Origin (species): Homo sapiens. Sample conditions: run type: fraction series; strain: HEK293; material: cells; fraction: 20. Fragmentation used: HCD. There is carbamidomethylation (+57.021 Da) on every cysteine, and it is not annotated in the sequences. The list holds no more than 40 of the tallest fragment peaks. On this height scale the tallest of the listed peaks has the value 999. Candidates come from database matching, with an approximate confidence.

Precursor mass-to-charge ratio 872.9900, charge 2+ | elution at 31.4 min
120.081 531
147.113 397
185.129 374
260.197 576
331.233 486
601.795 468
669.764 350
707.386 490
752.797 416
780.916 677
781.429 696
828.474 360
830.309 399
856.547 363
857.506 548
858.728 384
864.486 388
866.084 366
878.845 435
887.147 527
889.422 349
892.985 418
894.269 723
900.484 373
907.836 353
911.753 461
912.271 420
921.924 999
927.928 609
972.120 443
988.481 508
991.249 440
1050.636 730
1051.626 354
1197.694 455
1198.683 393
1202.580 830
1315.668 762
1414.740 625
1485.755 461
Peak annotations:
120.081 imm. F
147.113 y1
185.129 b2
260.197 y2
331.233 y3
601.795 b11^2+
707.386 y13^2+
780.916 y14^2+
828.474 y15-18^2+
856.547 y8
889.422 b8
988.481 b9
1050.636 y10
1197.694 y11
1202.580 b11
1315.668 b12
1414.740 b13
1485.755 b14
Best match: ALFSQ[Deamidated]FGHVVDIVALK
Reliability: 99%
Alternatives: -
Modifications: deamidation on Q5 | Calculated mass: 1743.9560 Da | Mass error: +5.4 ppm | Protein: U2 small nuclear ribonucleoprotein B'' (SNRPB2, P08579) | Residues: 29-44 | Protein's organism: Homo sapiens | Measured neutral mass: 1743.965 Da